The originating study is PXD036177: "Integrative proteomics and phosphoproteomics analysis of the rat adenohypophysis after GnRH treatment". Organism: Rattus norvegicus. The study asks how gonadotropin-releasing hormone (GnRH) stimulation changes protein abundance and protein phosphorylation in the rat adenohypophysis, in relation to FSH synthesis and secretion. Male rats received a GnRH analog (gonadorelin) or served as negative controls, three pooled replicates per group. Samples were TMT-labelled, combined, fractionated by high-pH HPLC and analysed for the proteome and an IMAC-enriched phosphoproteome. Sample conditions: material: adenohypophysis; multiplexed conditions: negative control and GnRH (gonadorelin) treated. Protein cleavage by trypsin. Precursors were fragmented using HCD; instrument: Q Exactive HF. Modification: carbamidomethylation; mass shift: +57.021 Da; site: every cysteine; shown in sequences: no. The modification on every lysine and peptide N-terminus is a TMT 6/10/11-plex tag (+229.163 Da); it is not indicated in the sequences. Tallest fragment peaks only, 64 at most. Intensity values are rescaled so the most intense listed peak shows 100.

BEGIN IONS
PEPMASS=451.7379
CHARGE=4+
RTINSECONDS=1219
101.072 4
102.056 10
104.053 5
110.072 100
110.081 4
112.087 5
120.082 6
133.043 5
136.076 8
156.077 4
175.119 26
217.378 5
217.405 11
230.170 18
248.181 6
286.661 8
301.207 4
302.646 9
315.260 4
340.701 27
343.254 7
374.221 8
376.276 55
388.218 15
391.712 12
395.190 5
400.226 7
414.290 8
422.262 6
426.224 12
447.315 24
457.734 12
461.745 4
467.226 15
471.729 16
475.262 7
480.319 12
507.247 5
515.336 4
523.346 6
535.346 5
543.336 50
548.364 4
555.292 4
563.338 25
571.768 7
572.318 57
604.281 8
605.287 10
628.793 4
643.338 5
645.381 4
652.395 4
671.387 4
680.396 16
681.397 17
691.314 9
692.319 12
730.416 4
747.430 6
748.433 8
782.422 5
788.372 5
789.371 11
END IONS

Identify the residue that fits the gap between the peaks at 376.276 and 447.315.
It works out to 71.039, which fits alanine (A) (residue mass 71.037).

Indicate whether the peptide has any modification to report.
No, none to report.

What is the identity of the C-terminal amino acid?
Lysine (K)

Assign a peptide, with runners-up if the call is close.
IHMGNCAENTAK - very high

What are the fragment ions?
  102.056 imm E
  104.053 imm M
  110.072 imm H
  133.043 imm C(cam)
  230.170 tag ion
  315.260 a1
  343.254 b1
  376.276 y1
  391.712 b5++
  447.315 y2
  471.729 b6++
  480.319 b2
  507.247 b7++
  548.364 y3
  571.768 b8++
  628.793 b9++
  645.381 y4-NH3
  782.422 b5
Probable co-eluting peptide: GYLPSHYER [z=3] - y1 175.119, y3 467.226, b3 563.338, y4 604.281, y5 691.314, b5 747.430, y6 788.372